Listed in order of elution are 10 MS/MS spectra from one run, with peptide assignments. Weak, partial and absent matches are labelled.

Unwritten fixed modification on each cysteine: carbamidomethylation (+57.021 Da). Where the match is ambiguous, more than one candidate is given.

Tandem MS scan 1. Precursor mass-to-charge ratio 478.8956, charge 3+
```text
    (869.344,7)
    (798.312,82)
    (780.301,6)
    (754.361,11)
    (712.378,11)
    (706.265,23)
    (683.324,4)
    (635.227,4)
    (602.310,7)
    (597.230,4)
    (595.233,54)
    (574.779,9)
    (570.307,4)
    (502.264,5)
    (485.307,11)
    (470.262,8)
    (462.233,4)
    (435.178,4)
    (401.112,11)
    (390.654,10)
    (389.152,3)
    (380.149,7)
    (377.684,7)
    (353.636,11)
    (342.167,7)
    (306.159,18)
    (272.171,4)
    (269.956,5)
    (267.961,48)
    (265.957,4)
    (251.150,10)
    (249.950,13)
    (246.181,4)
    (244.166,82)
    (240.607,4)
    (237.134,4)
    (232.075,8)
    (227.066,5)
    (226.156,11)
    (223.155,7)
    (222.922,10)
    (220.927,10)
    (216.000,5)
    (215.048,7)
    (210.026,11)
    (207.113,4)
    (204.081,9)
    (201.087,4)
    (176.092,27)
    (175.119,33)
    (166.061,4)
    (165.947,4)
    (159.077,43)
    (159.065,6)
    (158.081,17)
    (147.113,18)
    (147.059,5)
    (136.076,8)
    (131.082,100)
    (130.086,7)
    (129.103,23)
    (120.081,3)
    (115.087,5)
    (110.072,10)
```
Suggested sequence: ACAEAM(ox)GKDPAAVK (prob. 90%)
Peak identities:
- 147.113: y1
- 246.181: y2
- 485.307: y5
- 502.264: y10++
- 602.310: y12++
- 232.075: b2
- 129.103: y1-H2O
- 130.086: y1-NH3
- 470.262: y10-CH4SO++
- 570.307: y12-CH4SO++
- 204.081: a2

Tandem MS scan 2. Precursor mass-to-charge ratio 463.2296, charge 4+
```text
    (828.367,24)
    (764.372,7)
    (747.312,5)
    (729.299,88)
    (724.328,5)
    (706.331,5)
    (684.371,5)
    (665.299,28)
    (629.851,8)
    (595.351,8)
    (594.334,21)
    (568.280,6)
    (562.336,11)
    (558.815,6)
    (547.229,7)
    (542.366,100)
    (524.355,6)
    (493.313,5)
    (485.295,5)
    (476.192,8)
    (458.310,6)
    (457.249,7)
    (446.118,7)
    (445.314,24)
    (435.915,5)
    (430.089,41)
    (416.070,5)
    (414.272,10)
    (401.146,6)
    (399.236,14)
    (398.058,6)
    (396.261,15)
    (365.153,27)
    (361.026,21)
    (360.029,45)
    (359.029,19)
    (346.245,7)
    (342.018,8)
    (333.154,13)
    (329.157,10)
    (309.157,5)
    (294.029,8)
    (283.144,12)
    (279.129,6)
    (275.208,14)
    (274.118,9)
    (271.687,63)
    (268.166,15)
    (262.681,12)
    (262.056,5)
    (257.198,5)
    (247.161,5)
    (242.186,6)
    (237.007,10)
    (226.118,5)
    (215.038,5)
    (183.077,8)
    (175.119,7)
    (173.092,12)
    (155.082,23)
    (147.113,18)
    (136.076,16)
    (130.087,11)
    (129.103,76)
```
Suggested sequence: FYKEETKNDSDFAKK (prob. 90%)
Peak identities:
- 147.113: y1
- 275.208: y2
- 346.245: y3
- 493.313: y4
- 247.161: y4++
- 706.331: y12++
- 568.280: b4
- 129.103: y1-H2O
- 130.087: y1-NH3
- 257.198: y2-H2O
- 283.144: a2
- 136.076: imm(Y)

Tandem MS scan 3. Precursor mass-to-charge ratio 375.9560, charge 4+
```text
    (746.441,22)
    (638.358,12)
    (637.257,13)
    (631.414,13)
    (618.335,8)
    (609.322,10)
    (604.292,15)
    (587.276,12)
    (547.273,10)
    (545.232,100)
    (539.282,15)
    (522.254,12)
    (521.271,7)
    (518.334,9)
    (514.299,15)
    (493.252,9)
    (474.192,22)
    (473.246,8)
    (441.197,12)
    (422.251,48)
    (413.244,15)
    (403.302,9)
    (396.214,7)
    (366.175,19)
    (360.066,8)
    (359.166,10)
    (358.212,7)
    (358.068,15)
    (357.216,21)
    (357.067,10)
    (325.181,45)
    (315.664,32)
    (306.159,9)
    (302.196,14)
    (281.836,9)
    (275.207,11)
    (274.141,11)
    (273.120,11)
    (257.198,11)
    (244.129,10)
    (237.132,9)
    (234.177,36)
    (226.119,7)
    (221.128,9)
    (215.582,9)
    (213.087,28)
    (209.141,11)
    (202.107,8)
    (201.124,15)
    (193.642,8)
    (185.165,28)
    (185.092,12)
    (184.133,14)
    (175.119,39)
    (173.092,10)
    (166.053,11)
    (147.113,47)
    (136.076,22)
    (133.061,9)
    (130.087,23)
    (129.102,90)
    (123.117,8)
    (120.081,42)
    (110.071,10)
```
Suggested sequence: ADRSDIPDIDKKK (prob. 99%)
Peak identities:
- 147.113: y1
- 275.207: y2
- 403.302: y3
- 518.334: y4
- 631.414: y5
- 746.441: y6
- 422.251: y7++
- 281.836: y7+++
- 545.232: b5
- 273.120: b5++
- 129.102: y1-H2O
- 130.087: y1-NH3
- 257.198: y2-H2O
- 193.642: y3-NH3++
- 413.244: y7-H2O++
- 357.216: internal-IDK
- 359.166: internal-DRS
- 441.197: internal-DIPD
- 474.192: internal-DRSD

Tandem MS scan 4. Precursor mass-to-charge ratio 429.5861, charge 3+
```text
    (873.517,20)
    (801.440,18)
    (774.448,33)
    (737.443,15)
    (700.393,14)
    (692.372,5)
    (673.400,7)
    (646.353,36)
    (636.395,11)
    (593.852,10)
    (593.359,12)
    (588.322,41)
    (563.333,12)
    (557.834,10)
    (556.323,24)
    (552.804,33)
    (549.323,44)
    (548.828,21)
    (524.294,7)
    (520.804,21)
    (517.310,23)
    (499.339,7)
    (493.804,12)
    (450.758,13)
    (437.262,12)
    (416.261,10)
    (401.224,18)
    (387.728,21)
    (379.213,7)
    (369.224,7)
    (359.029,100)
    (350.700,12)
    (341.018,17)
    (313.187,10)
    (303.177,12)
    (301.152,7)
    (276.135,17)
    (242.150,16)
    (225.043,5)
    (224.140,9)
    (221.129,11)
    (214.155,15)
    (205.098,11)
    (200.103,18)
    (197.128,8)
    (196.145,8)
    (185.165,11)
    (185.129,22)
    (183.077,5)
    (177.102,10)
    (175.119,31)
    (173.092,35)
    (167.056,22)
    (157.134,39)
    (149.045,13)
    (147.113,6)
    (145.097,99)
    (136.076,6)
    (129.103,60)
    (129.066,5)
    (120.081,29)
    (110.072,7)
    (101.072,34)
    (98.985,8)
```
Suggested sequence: TAQLVKETLQR (prob. 99%)
Peak identities:
- 175.119: y1
- 303.177: y2
- 416.261: y3
- 517.310: y4
- 646.353: y5
- 774.448: y6
- 387.728: y6++
- 873.517: y7
- 437.262: y7++
- 493.804: y8++
- 557.834: y9++
- 173.092: b2
- 301.152: b3
- 379.213: y6-NH3++
- 548.828: y9-H2O++
- 549.323: y9-NH3++
- 145.097: a2
- 313.187: internal-AQL
- 101.072: imm(Q)
Likely interfering peptide: IAGFVTHLM(ox)KR (3+, m/z 430.24): b2 185.129, b3 242.150, y4 563.333, y5 700.393, y6 801.440

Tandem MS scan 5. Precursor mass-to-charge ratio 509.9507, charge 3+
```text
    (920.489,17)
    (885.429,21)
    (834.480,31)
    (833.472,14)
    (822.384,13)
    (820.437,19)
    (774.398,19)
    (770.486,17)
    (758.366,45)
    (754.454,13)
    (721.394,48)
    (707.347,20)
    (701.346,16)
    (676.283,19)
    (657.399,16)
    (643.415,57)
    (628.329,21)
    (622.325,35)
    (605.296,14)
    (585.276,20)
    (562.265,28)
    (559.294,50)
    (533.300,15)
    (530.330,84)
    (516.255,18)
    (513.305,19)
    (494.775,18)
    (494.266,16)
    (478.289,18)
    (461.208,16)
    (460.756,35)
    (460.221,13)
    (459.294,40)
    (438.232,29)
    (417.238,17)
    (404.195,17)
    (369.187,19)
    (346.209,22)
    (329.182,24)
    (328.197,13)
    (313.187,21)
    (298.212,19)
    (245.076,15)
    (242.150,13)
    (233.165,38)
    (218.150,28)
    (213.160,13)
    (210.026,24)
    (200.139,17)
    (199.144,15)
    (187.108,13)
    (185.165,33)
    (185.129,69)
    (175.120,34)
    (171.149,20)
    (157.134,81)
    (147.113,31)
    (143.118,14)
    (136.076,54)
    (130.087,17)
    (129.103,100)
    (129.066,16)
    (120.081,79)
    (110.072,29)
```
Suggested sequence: AKEALDEQLALQAK (prob. 99%)
Peak identities:
- 147.113: y1
- 218.150: y2
- 346.209: y3
- 459.294: y4
- 530.330: y5
- 643.415: y6
- 200.139: b2
- 329.182: b3
- 513.305: b5
- 628.329: b6
- 885.429: b8
- 129.103: y1-H2O
- 130.087: y1-NH3
- 328.197: y3-H2O
- 754.454: y7-NH3
- 298.212: internal-LAL
- 313.187: internal-QLA

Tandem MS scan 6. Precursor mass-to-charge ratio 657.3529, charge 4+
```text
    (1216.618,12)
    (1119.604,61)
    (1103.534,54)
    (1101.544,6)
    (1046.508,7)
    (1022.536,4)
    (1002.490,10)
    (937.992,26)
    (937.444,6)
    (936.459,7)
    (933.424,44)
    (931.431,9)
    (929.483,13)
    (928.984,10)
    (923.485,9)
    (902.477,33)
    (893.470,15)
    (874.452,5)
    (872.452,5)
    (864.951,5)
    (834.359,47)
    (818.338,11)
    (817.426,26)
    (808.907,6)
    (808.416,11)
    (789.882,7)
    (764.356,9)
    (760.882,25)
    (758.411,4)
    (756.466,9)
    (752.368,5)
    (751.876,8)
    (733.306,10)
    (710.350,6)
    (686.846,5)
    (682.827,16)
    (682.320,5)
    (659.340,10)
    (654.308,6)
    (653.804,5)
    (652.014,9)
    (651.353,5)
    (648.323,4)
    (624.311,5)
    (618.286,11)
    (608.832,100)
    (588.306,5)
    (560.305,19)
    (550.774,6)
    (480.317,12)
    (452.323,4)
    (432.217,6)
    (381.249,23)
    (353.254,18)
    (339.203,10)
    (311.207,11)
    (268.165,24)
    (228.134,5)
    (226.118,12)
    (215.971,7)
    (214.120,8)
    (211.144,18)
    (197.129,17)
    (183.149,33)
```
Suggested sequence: RLGDTCDLLAKEPASKDPTAVIQK (prob. 60%)
Peak identities:
- 756.466: y7
- 818.338: b7
- 931.431: b8
- 686.846: b12++
- 624.311: b17+++

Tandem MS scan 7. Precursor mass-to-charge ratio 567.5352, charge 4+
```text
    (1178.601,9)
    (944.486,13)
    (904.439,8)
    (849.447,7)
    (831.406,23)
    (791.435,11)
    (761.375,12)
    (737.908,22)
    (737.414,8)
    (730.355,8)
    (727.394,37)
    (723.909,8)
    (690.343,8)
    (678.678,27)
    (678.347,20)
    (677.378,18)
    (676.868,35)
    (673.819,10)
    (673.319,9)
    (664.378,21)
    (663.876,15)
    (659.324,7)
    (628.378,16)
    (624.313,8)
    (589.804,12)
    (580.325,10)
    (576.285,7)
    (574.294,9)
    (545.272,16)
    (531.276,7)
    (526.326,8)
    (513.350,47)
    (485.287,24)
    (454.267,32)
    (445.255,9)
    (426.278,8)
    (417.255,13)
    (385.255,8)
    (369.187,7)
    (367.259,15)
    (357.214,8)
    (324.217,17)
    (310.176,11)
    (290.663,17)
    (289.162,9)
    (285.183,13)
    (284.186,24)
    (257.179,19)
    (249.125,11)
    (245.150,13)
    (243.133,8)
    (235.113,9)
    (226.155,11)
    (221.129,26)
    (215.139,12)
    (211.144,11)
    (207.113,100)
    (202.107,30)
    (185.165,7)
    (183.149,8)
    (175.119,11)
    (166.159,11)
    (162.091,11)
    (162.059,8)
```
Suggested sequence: SFPKDDAAKEPHLTAFMAYK (prob. 90%)
Peak identities:
- 310.176: y2
- 659.324: y5
- 730.355: y6
- 831.406: y7
- 944.486: y8
- 1178.601: y10
- 589.804: y10++
- 904.439: y16++
- 678.347: y18+++
- 545.272: b10++
- 207.113: a2
- 678.678: y18+++ isotope

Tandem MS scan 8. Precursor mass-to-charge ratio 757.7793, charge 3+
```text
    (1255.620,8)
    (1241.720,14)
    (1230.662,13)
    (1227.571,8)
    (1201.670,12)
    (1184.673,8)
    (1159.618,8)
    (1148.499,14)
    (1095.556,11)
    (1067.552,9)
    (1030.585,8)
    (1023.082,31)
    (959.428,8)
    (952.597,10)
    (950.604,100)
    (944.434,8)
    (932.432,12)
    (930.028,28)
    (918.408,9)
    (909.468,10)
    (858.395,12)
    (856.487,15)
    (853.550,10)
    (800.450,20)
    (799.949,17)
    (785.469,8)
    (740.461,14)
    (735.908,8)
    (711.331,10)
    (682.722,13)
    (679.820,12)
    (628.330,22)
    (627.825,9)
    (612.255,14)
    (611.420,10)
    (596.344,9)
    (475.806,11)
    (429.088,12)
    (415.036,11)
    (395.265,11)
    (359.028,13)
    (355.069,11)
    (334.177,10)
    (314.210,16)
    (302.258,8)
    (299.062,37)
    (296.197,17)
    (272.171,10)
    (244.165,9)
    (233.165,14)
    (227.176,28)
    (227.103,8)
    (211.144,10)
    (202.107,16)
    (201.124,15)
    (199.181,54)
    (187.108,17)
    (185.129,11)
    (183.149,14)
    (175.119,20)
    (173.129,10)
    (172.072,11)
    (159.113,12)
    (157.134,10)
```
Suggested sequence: IISVFLKDNPGHPLELILPR (prob. 99%)
Peak identities:
- 175.119: y1
- 272.171: y2
- 611.420: y5
- 740.461: y6
- 853.550: y7
- 950.604: y8
- 475.806: y8++
- 1241.720: y11
- 735.908: y13++
- 799.949: y14++
- 856.487: y15++
- 930.028: y16++
- 1023.082: y18++
- 227.176: b2
- 314.210: b3
- 1030.585: b9
- 1184.673: b11
- 296.197: b3-H2O
- 395.265: b4-H2O
- 199.181: a2
- 159.113: internal-SV-CO
- 173.129: internal-IS-CO
- 183.149: internal-PL-CO
- 187.108: internal-SV
- 201.124: internal-IS
- 211.144: internal-PL
- 334.177: internal-SVF
- 800.450: y14++ isotope

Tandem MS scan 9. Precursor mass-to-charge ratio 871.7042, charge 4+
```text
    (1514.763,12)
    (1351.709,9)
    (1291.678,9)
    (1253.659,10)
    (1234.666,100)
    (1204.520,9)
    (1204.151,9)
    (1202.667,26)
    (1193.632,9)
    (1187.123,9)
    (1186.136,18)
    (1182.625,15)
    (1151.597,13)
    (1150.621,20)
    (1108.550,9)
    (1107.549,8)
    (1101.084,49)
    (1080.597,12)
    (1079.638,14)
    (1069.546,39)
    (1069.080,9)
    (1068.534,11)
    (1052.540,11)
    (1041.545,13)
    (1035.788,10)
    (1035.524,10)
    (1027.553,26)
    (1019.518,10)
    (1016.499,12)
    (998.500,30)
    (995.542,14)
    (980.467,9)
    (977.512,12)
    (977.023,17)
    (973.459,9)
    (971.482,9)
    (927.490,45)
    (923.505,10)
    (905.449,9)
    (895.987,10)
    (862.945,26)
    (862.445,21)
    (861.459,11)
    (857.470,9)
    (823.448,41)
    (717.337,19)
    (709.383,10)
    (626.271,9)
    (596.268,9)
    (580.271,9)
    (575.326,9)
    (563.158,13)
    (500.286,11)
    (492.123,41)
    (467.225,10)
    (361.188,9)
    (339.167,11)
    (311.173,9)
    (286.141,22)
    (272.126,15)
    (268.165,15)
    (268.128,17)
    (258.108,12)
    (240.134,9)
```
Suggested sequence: EGVAQESTTLPAVFTVPIRPDVVNFVHTNM(ox)AK (prob. 90%)
Peak identities:
- 580.271: y5
- 717.337: y6
- 927.490: y16++
- 977.023: y17++
- 1027.553: y18++
- 1101.084: y19++
- 1150.621: y20++
- 1186.136: y21++
- 1234.666: y22++
- 823.448: y22+++
- 286.141: b3
- 1016.499: b10
- 1204.151: b23++
- 1069.080: y19-CH4SO++
- 1202.667: y22-CH4SO++
- 268.128: b3-H2O
- 339.167: b4-H2O
- 467.225: b5-H2O
- 596.268: b6-H2O
- 258.108: internal-QE
- 268.165: internal-PAV
- 361.188: internal-VNF

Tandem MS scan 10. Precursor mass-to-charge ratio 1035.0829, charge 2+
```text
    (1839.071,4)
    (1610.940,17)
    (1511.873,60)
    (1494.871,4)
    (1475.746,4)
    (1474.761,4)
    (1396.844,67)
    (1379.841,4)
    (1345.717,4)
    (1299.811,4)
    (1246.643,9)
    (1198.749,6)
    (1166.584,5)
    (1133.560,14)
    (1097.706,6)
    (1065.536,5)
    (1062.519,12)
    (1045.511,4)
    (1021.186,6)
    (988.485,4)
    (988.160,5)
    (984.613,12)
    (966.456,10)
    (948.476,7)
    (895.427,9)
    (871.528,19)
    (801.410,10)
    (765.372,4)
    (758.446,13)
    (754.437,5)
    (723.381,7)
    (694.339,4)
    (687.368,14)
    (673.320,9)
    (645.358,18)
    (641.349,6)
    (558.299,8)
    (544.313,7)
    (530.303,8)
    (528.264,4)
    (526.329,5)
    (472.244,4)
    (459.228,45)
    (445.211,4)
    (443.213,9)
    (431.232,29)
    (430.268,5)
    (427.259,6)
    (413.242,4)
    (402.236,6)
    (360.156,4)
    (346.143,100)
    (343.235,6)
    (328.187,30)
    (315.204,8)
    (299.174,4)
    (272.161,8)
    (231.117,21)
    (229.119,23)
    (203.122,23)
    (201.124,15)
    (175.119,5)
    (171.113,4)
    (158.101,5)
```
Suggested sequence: MVDLVDPTTLILLTNSPVK (prob. 99%)
Peak identities:
- 343.235: y3
- 430.268: y4
- 544.313: y5
- 645.358: y6
- 758.446: y7
- 871.528: y8
- 984.613: y9
- 1097.706: y10
- 1198.749: y11
- 1396.844: y13
- 1511.873: y14
- 1610.940: y15
- 1839.071: y17
- 231.117: b2
- 346.143: b3
- 459.228: b4
- 558.299: b5
- 673.320: b6
- 413.242: y4-NH3
- 203.122: a2
- 431.232: a4
- 530.303: a5
- 201.124: internal-DL-CO
- 229.119: internal-DL
- 328.187: internal-VDL
- 427.259: internal-VDLV
- 443.213: internal-DLVD
- 526.329: internal-PTTLI
Likely interfering peptide: SALAESGGSTLAEGVGAAVEVLANFNPTSSPAK (3+, m/z 1034.86): b3 272.161, y3 315.204, y4 402.236, b5 472.244, y7 687.368, y8 801.410, y9 948.476, y10 1062.519, y11 1133.560, y12 1246.643, y13 1345.717, y14 1474.761

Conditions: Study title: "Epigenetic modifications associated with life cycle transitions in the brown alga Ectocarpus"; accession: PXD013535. The analysed material came from Ectocarpus siliculosus. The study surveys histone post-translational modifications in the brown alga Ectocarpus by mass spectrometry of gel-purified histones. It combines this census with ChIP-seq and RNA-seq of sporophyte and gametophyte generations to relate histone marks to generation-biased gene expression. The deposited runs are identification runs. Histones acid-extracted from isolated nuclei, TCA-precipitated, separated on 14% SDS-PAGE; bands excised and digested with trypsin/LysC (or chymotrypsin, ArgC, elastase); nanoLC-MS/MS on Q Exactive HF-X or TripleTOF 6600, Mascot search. Experimental condition: strain: Ec32; material: histones from isolated nuclei; extract: acid-extracted histones, SDS-PAGE gel band, protease digest. Protease: trypsin. The instrument in this experiment was Q Exactive HF-X; ions were fragmented by HCD.